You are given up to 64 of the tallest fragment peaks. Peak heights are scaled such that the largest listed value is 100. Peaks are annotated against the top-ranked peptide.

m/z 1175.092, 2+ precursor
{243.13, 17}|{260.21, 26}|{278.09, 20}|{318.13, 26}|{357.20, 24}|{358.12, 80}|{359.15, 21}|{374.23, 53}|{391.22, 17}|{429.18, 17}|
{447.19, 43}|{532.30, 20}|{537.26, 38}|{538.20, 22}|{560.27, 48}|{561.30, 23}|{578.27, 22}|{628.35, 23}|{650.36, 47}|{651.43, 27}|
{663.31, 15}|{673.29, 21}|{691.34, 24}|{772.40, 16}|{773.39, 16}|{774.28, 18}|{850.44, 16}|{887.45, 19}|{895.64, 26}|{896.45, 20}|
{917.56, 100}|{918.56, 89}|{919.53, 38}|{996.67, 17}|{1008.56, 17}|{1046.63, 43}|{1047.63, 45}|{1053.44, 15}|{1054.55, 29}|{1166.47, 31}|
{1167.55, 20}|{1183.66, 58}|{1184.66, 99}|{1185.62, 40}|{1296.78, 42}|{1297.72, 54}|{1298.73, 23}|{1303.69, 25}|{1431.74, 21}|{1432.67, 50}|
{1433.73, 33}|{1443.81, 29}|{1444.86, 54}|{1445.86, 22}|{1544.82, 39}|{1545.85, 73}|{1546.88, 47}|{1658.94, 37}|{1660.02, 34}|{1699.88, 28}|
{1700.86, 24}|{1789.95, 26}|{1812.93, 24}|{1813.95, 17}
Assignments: no assignments
Best match: not identified
Precursor neutral mass: 2348.169 Da

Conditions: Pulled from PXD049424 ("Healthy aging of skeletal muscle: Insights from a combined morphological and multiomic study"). Sample source (organism): Homo sapiens. Recorded for this sample: material: skeletal muscle biopsy; clinical group: healthy (no neuromuscular disorder); extract: whole tissue protein lysate, tryptic digest. The protease used was trypsin. Measured on Orbitrap Fusion Lumos (HCD). Fragment m/z values are accurate only to about 0.5.